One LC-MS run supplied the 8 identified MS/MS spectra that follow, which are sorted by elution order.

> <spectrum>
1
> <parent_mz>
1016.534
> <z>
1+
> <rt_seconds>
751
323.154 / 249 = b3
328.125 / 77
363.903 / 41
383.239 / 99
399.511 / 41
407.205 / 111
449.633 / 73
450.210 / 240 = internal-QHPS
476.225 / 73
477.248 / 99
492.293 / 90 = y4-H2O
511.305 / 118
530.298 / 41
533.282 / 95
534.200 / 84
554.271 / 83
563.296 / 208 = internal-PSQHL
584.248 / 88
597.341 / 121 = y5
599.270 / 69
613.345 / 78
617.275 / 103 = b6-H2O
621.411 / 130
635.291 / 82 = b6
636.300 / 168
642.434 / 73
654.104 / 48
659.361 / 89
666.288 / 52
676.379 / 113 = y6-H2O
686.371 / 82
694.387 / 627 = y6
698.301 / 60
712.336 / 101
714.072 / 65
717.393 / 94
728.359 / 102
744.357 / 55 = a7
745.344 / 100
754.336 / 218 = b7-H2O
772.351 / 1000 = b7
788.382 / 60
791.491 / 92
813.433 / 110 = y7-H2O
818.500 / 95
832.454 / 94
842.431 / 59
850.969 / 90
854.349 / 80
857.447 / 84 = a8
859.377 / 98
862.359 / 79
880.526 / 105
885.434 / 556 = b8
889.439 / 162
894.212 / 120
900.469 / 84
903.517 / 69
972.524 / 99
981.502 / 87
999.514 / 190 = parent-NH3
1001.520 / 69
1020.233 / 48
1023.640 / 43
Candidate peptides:
1. GQHPSQHLI - 99%

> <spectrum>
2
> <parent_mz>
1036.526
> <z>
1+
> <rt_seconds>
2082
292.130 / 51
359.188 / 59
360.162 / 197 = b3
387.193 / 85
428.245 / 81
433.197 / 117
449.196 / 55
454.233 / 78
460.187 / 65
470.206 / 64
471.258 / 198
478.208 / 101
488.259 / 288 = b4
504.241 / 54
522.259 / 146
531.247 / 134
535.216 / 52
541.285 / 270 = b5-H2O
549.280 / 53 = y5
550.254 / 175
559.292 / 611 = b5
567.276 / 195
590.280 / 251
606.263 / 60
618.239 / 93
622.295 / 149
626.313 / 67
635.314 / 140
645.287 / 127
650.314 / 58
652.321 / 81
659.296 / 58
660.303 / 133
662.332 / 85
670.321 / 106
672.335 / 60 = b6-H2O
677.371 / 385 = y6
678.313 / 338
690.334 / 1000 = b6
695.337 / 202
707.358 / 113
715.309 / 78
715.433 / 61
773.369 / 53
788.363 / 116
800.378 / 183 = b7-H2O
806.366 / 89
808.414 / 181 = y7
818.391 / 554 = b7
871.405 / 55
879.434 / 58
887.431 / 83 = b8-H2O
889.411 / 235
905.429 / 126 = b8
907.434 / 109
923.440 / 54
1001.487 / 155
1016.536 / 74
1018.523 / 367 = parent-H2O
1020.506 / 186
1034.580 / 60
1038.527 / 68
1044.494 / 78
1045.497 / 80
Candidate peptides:
1. EVMKAMQSL - 99%

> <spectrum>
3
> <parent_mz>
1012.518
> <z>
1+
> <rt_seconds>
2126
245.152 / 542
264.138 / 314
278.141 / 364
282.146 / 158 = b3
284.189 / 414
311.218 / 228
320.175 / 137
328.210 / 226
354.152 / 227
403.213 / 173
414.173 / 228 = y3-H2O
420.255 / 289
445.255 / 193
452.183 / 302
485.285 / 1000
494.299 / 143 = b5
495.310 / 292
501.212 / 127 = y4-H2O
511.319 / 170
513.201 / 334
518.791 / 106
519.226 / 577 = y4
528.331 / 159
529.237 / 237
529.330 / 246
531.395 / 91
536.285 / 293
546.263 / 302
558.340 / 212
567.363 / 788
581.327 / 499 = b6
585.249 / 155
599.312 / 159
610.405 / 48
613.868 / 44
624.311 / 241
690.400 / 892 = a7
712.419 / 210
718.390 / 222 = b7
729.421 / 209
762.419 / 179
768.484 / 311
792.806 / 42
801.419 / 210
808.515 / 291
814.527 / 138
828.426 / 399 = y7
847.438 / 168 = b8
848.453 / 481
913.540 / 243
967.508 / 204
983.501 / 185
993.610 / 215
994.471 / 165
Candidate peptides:
1. SPPVLSHEF - 99%

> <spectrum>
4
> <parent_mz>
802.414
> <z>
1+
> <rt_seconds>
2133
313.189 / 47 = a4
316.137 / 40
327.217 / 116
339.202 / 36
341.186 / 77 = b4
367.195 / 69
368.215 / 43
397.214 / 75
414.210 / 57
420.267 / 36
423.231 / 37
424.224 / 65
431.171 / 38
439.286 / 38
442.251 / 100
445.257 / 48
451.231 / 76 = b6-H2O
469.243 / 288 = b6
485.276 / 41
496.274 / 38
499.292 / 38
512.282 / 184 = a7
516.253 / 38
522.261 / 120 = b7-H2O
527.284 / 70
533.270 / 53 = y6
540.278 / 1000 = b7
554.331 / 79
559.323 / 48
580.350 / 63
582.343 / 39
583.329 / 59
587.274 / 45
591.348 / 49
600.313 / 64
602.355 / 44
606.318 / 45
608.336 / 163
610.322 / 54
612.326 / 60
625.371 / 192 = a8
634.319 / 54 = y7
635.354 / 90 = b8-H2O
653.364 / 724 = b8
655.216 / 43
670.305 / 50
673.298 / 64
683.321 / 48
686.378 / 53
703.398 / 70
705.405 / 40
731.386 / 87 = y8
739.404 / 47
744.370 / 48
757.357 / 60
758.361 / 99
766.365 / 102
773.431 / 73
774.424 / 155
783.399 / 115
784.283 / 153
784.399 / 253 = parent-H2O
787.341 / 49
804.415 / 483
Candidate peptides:
1. APTAGAALM - 99%

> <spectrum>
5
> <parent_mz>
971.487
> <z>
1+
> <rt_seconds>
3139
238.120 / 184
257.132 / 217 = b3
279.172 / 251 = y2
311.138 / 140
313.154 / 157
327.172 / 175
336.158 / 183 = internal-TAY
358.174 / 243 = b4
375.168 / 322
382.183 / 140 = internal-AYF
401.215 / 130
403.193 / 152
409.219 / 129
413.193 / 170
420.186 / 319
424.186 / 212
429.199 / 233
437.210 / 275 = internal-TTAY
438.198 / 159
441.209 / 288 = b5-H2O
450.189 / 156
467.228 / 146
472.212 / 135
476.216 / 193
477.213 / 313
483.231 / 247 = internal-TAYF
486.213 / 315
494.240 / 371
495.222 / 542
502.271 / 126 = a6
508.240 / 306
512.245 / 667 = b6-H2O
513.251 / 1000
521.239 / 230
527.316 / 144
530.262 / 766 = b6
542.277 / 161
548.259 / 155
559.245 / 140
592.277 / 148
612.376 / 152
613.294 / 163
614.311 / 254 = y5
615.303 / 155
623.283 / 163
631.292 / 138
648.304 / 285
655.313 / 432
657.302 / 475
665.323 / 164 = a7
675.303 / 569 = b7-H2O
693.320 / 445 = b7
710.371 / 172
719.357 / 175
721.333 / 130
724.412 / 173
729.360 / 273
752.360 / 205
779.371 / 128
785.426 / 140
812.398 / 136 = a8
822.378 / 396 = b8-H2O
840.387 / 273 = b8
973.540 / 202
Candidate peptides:
1. GQATTAYFL - 99%

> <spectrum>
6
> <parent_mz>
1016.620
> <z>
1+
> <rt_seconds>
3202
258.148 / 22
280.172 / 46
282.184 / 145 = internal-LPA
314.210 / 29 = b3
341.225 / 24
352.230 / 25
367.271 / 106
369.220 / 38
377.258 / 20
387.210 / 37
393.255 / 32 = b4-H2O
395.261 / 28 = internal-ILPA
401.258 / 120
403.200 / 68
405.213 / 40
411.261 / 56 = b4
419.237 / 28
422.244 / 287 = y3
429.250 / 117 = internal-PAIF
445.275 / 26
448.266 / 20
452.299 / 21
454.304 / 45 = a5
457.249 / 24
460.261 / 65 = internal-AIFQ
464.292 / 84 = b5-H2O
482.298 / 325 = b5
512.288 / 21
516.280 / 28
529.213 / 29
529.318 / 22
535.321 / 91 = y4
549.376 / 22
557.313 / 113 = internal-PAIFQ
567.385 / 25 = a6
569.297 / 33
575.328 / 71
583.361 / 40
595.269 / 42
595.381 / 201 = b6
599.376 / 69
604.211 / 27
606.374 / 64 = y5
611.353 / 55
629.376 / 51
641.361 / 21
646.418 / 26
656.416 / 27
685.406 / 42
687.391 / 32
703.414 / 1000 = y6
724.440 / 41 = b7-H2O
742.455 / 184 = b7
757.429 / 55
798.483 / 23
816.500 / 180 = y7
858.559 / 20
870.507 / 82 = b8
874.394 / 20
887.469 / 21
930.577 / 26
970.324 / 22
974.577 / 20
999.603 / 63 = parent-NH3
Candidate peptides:
1. SILPAIFQK - 99%

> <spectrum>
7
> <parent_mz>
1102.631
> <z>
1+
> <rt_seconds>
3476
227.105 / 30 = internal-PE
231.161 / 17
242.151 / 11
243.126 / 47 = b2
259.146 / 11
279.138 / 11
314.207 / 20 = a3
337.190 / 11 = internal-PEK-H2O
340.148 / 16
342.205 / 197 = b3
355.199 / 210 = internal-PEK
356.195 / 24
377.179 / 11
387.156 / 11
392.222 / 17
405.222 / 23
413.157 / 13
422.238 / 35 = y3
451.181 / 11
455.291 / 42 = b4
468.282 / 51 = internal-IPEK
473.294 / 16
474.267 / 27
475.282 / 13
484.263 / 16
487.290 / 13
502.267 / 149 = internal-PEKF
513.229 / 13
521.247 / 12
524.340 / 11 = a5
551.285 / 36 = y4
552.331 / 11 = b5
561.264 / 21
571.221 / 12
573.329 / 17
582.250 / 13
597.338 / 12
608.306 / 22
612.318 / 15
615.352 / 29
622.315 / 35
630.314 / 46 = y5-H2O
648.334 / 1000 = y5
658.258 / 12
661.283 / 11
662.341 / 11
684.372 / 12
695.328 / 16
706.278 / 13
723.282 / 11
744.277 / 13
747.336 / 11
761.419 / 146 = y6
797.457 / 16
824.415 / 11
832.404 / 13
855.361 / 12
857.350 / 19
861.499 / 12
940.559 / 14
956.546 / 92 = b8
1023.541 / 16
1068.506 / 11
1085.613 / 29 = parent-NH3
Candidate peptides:
1. [+42.0106]-SLVIPEKFQ - 99%

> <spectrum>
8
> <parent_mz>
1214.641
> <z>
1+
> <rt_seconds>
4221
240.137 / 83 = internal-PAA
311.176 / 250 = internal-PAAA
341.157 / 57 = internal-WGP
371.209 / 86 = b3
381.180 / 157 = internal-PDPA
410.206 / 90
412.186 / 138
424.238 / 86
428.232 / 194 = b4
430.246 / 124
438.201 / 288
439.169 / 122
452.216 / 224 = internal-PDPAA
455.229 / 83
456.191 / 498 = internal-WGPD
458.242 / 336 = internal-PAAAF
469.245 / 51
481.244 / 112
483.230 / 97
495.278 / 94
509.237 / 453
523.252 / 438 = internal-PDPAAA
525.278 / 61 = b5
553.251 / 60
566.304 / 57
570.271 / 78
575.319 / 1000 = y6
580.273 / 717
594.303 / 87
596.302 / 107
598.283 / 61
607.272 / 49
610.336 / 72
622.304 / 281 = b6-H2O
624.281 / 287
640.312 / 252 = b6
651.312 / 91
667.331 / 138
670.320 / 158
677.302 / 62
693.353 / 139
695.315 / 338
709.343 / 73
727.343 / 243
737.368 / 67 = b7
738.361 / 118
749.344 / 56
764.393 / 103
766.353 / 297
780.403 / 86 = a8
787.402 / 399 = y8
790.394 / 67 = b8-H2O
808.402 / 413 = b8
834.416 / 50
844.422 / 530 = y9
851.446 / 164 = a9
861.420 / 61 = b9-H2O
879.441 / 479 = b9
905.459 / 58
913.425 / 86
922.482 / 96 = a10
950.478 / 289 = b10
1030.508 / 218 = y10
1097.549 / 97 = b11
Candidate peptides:
1. ALWGPDPAAAFV - 99%

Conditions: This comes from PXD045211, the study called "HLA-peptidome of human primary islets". Species sampled: Homo sapiens. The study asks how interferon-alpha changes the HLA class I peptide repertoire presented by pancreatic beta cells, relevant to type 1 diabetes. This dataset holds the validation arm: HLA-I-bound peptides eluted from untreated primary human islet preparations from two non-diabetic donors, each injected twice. Conditions of this sample: material: pancreatic islets; clinical group: non-diabetic donor; treatment: none (untreated); extract: HLA class I-bound peptides (W6/32 immunoprecipitation). Data were acquired on peptides that had not been treated with a protease. Source instrument: timsTOF SCP.